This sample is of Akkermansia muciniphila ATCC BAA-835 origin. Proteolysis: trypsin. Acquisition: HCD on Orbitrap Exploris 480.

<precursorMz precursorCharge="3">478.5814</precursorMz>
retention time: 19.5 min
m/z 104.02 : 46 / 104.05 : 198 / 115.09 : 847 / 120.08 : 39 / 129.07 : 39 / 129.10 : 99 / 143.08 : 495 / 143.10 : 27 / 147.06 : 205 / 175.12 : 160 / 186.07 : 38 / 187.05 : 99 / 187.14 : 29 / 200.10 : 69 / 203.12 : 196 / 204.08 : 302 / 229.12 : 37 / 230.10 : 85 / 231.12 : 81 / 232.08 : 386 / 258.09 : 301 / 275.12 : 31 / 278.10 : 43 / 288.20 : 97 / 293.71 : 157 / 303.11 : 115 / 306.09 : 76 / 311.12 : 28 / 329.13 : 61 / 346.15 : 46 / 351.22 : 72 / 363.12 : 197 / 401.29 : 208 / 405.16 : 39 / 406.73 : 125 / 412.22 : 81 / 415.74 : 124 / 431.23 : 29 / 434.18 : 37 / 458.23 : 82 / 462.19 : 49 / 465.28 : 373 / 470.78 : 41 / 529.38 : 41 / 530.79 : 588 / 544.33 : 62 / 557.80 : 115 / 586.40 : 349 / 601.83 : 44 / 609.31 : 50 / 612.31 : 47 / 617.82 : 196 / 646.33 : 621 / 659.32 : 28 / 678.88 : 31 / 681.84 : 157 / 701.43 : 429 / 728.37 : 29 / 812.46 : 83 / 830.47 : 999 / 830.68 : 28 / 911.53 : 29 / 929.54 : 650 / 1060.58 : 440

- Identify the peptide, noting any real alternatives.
  AAGC[Propionamide]MVEDGKILR
Probability: 0.90
Also possible: nothing close

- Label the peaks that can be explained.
  175.12: y1, 288.20: y2, 401.29: y3, 529.38: y4, 586.40: y5, 293.71: y5²⁺, 701.43: y6, 351.22: y6²⁺, 830.47: y7, 415.74: y7²⁺, 929.54: y8, 465.28: y8²⁺, 1060.58: y9, 530.79: y9²⁺, 617.82: y10²⁺, 412.22: y10³⁺, 646.33: y11²⁺, 681.84: y12²⁺, 143.08: b2, 200.10: b3, 812.46: y7-H2O, 406.73: y7-H2O²⁺, 911.53: y8-H2O, 609.31: y10-NH3²⁺, 115.09: a2, 129.07: internal-AG, 203.12: internal-MV-CO, 204.08: internal-GC[Propionamide]-CO, 229.12: internal-VE, 231.12: internal-MV, 232.08: internal-GC[Propionamide], 278.10: internal-C[Propionamide]M-CO, 303.11: internal-AGC[Propionamide], 306.09: internal-C[Propionamide]M, 363.12: internal-GC[Propionamide]M, 405.16: internal-C[Propionamide]MV, 462.19: internal-GC[Propionamide]MV, 104.05: Imm-M